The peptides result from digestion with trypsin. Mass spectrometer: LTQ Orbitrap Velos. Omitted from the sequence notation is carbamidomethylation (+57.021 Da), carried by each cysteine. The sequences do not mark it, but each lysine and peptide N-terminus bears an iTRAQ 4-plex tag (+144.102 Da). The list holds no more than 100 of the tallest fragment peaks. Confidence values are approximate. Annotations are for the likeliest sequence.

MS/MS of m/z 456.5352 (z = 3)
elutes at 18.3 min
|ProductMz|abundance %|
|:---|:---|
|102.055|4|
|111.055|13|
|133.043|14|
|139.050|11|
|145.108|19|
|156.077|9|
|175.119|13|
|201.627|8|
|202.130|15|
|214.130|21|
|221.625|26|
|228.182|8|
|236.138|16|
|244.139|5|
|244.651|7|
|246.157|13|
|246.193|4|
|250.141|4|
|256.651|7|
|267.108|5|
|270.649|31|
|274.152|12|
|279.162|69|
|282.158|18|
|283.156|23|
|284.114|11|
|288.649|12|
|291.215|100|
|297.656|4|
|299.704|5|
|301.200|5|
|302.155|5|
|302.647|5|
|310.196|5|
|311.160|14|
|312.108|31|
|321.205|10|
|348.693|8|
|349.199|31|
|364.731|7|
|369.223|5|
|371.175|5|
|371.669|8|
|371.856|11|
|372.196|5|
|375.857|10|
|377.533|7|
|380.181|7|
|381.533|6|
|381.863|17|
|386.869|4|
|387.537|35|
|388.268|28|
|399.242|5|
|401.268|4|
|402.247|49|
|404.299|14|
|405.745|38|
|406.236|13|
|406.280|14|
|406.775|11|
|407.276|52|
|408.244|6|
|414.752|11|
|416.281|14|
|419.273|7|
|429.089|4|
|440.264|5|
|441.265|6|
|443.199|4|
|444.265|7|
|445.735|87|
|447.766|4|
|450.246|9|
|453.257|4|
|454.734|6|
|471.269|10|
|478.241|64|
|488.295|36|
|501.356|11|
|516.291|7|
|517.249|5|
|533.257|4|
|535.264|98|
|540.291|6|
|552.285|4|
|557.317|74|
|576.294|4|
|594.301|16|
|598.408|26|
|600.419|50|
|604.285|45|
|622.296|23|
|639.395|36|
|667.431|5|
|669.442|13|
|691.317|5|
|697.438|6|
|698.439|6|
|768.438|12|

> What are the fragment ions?
y1+ (291.22); y2+ (419.27); b1+ (202.13); b2+ (349.20); b3+ (478.24); b4+ (535.26); b5+ (622.30); y2-NH3+ (402.25); y2-NH3++ (201.63); y3-H3PO4+ (488.30); y3-H3PO4++ (244.65); b4-H2O+ (517.25); b5-H2O+ (604.29); a2+ (321.21); a3+ (450.25); a5+ (594.30); E immonium (102.06); C(cam) immonium (133.04); intact tag (145.11)

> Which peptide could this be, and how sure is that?
GFEGSCS[+79.9663]QK
Reliability: firm, 99%

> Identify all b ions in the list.
b1, b2, b3, b4 and b5.

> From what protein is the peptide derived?
17S U2 SnRNP complex component HTATSF1 (HTATSF1, O43719), residues 475 to 483.